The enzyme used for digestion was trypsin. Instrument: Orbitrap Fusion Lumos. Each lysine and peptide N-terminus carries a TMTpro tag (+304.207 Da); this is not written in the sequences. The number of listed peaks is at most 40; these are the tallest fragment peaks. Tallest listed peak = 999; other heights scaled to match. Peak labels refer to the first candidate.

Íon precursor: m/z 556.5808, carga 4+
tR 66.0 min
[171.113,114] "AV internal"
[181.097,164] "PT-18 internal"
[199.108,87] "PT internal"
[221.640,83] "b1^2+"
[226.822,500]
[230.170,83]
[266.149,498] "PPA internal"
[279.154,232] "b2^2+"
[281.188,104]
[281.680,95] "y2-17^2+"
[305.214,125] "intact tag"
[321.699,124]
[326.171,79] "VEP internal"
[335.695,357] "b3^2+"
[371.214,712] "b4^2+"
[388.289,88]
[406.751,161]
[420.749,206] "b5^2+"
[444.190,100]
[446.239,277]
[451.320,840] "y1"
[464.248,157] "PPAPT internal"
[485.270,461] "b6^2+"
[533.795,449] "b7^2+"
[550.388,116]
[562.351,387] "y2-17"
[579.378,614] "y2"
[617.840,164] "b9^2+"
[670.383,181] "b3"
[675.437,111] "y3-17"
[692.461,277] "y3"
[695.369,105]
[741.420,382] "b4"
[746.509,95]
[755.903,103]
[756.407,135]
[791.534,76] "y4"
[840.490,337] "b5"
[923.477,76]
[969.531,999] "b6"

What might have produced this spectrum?
HDLAVEPPAPTVLQK - secure

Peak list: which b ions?
b1, b2, b3, b4, b5, b6, b7 and b9.